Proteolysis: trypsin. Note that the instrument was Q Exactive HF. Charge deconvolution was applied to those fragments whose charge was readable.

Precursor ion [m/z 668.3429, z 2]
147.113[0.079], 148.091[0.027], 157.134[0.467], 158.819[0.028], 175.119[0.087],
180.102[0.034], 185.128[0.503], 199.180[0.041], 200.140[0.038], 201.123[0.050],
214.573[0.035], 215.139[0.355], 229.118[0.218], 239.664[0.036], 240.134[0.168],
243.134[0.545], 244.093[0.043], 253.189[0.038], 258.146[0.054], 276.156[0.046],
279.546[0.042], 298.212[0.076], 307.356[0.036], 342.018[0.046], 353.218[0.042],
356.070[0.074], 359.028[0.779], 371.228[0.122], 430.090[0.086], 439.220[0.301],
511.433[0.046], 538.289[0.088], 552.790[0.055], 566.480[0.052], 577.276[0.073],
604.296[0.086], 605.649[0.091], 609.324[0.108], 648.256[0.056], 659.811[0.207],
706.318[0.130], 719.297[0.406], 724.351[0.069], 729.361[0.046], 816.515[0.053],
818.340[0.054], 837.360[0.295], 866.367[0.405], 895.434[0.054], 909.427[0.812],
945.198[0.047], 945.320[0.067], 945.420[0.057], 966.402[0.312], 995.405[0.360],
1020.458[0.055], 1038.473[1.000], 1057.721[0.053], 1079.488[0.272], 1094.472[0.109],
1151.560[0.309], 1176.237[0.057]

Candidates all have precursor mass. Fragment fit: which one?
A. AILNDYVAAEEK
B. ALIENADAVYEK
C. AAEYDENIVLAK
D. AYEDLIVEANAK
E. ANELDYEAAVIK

The answer is ALIENADAVYEK, option B. Matches (b and y ions) = 6 for A, 11 for B, 1 for C, 1 for D and 2 for E.

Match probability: 99%
Assigned peaks: {"y1": 147.113, "y2": 276.156, "y3": 439.220, "y4": 538.289, "y5": 609.324, "y6": 724.351, "y8": 909.427, "y9": 1038.473, "y10": 1151.560, "b2": 185.128, "b3": 298.212, "y2-H2O": 258.146, "y9-H2O": 1020.458, "a2": 157.134}